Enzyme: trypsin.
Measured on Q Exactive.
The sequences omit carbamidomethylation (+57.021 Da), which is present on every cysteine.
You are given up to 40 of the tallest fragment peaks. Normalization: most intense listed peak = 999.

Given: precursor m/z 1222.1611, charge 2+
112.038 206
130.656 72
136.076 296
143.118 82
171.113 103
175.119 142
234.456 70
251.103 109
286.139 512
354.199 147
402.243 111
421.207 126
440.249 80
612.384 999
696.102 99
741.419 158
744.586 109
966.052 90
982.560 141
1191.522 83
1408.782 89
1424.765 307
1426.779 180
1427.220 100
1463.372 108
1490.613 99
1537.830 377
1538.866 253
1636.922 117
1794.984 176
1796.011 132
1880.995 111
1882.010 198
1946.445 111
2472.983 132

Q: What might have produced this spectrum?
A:
1. GLDYISGTVIAEELQLEPIQVR | 0.99

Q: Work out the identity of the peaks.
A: [(175.119, "y1"), (402.243, "y3"), (612.384, "y5"), (741.419, "y6"), (982.560, "y8"), (1424.765, "y12"), (1537.830, "y13"), (1636.922, "y14"), (1794.984, "y16"), (1882.010, "y17"), (171.113, "b2"), (286.139, "b3"), (143.118, "a2"), (421.207, "internal YISG"), (136.076, "immonium Y")]

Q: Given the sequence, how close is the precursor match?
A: +2.9 ppm, based on a calculated m/z of 1222.1576.

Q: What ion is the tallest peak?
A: m/z 612.384 represents y5, namely the last 5 residues (PIQVR), charge 1+.

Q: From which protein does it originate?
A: Redox-sensing transcriptional repressor Rex (rex, S6A4E3, Treponema pedis), residues 29 to 50.

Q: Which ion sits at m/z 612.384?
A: m/z 612.384 is labelled y5, which refers to the last 5 residues (PIQVR), charge 1+.